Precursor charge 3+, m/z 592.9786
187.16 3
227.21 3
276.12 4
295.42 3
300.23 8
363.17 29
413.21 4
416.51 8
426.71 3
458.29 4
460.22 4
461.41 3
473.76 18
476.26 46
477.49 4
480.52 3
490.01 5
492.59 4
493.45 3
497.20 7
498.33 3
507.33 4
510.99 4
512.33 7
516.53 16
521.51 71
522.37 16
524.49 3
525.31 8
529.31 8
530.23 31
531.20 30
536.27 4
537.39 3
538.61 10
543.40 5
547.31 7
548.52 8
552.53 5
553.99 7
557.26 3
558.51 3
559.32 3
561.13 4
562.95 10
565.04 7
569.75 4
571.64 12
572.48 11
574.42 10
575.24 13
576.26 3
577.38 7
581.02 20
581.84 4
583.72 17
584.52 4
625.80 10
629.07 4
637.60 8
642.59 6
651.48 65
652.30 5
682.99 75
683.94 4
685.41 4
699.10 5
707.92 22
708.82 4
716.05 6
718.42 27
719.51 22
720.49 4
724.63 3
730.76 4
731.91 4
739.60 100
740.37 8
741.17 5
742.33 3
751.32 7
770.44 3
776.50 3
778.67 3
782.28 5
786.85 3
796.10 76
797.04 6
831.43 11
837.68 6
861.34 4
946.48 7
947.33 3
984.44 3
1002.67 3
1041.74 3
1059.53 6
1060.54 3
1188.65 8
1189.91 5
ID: unidentified

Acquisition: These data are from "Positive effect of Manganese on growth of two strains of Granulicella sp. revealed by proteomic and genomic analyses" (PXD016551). Species of origin: Granulicella sp. Conditions of this sample: strain: WH15; genome: CP042596; material: cells (cytosolic protein extract); time: day 4 of growth; medium: PSYL5 medium. Digestion protease: trypsin. MS instrument: LTQ Orbitrap Velos | fragmentation: CID. Fragment tolerance: 0.5 m/z.